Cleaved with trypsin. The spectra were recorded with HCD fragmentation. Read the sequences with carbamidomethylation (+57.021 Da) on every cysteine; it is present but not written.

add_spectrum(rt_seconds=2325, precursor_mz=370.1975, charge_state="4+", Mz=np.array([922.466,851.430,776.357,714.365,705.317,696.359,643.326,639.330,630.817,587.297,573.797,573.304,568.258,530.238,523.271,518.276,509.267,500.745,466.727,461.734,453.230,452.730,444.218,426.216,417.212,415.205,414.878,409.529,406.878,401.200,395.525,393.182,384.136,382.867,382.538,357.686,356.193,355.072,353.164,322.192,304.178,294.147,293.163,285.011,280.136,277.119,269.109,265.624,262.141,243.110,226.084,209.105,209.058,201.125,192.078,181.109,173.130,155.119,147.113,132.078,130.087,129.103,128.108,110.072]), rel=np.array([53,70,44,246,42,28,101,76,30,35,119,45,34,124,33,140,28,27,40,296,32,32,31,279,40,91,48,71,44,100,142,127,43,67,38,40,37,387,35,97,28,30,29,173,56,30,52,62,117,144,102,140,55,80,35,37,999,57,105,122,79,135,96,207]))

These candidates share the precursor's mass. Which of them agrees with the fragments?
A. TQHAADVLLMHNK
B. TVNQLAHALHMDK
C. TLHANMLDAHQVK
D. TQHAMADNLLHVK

B fits best. b and y ions matched: 1 for A, 15 for B, 1 for C and 1 for D.

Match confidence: confident
Fragment matches: immonium H = 110.072 | y1-H2O = 129.103 | y1-NH3 = 130.087 | y1 = 147.113 | a2 = 173.130 | int(AH-CO) = 181.109 | b2 = 201.125 | int(AH) = 209.105 | int(NQ) = 243.110 | y2 = 262.141 | y4++ = 265.624 | int(HM) = 269.109 | int(LAH) = 322.192 | int(NQL) = 356.193 | y6++ = 357.686 | int(HMD) = 384.136 | y3 = 393.182 | y7-H2O++ = 417.212 | y7++ = 426.216 | y8-H2O++ = 452.730 | int(ALHM) = 453.230 | y8++ = 461.734 | y9-H2O++ = 509.267 | y9++ = 518.276 | y4 = 530.238 | y10-H2O++ = 573.304 | y10-NH3++ = 573.797 | y11-NH3++ = 630.817 | y11++ = 639.330 | y5 = 643.326 | y6-H2O = 696.359 | y6 = 714.365 | y7 = 851.430 | y8 = 922.466